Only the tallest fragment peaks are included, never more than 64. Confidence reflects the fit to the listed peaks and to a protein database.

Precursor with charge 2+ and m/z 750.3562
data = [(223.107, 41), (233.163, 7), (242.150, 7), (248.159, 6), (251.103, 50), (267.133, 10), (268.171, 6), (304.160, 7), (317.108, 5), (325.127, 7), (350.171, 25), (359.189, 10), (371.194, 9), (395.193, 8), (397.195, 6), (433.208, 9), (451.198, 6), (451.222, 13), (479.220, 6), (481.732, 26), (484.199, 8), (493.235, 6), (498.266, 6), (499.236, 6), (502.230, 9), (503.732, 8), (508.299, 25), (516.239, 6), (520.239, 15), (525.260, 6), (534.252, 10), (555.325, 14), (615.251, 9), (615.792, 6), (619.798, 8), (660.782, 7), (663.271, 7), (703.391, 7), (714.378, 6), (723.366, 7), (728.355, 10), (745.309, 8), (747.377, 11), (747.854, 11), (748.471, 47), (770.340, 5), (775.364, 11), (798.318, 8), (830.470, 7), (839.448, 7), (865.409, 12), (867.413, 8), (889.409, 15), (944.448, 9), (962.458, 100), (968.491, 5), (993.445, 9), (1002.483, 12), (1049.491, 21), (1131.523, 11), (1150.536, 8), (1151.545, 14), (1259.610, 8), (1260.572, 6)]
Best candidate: SYVTSPPSFSNDAK (confidence 90%)
Elemental formula: C66H98N16O24
Theoretical neutral mass: 1498.6940 Da
Intensity explained: 44%
Bond coverage: 6 of 13
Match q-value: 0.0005
Observed mass: 1498.698 Da
Peak assignments: y9 = 962.458, b2 = 251.103, a2 = 223.107, y9++ = 481.732, b3 = 350.171, y10 = 1049.491, b5-H2O = 520.239, b4 = 451.222, y8 = 865.409, y5 = 534.252, y9-H2O = 944.448, y8++ = 433.208, y11 = 1150.536, y5-H2O = 516.239, int. SND = 317.108

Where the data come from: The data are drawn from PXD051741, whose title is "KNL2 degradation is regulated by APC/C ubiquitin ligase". The sample was taken from Arabidopsis thaliana. GS-tagged KNL2 was affinity-purified on IgG magnetic beads from PSB-D cell extracts, separated by SDS-PAGE, and the gel lanes were sliced and digested in-gel with trypsin. Peptides were run on a C18 nanoLC coupled to a maXis plus UHR-QTOF with DDA and CID. Recorded for this sample: extract: IgG bead affinity purification, in-gel tryptic digest. Enzyme: trypsin. For these measurements the instrument was maXis.